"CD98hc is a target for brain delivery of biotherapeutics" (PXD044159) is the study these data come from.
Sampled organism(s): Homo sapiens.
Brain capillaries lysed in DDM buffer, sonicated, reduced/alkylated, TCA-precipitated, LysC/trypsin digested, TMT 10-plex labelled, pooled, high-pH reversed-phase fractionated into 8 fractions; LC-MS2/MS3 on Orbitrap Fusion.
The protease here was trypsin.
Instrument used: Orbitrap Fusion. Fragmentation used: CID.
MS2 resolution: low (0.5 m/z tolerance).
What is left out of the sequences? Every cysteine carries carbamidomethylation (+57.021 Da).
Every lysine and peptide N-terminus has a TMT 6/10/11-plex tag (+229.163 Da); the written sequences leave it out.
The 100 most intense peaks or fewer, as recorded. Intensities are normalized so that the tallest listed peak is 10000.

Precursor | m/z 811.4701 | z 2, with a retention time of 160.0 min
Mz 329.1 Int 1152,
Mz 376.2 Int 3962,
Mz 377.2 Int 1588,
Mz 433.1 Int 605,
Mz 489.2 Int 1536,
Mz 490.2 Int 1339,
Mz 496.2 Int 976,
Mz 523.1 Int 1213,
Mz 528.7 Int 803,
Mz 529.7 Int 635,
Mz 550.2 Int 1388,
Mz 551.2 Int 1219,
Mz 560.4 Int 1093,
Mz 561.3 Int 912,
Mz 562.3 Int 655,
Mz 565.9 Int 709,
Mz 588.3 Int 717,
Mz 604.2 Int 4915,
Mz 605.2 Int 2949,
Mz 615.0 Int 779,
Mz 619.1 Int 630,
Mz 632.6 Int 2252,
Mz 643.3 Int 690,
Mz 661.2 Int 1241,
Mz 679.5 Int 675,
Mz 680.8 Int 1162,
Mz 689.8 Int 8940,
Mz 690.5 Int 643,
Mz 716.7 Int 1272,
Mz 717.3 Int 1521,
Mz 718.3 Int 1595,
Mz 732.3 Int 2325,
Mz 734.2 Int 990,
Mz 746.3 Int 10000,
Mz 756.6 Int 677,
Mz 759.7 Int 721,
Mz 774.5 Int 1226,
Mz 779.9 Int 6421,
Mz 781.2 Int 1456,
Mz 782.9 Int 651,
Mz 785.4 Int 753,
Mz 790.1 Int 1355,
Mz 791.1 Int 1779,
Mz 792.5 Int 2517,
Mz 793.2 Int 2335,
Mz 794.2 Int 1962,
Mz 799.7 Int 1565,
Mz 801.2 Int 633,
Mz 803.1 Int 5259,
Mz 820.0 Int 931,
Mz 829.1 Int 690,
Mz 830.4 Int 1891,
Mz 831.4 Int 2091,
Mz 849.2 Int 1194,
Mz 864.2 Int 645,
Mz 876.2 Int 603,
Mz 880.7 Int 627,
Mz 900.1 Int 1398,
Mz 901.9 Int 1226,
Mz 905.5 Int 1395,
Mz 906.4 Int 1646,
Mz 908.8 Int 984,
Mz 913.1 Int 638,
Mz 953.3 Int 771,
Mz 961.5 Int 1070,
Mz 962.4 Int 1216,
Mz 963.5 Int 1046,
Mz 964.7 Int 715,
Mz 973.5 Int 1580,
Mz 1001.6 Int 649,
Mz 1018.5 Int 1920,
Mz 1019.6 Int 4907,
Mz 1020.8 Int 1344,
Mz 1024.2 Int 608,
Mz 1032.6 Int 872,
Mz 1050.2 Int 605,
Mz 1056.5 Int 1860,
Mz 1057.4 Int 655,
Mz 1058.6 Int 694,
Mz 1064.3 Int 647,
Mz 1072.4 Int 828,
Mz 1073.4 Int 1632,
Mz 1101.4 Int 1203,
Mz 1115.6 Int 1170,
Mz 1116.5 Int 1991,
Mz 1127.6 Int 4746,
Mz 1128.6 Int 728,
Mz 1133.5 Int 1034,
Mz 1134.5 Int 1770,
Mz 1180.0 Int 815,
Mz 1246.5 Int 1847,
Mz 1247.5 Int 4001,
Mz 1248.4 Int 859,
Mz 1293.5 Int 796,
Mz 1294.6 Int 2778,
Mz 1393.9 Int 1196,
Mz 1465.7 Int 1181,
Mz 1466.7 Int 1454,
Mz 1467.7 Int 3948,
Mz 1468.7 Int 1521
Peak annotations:
376.2	y1 +K
560.4	y3 +AI
792.5	y5 +MT
905.5	y6 +I
1018.5	y7 +L
1293.5	y9 +CD
329.1	b1 +V
604.2	b3 +CD
717.3	b4 +L
830.4	b5 +I
961.5	b6 +M
1246.5	b9 +TAI
643.3	y4-H2O
1001.6	y7-NH3
489.2	b2 or y2
1133.5	b8 or y8
Best candidate: VCDLIMTAIK
Conf.: highly likely
Modified residues: only the fixed ones; Elemental formula: C66[13C]8H130N14[15N]2O19S2; Precursor error: -5.7 ppm; Explained intensity: 17%; Backbone bonds with an ion: 7 of 9; Residues the ladder does not order: C2-D3, A8-I9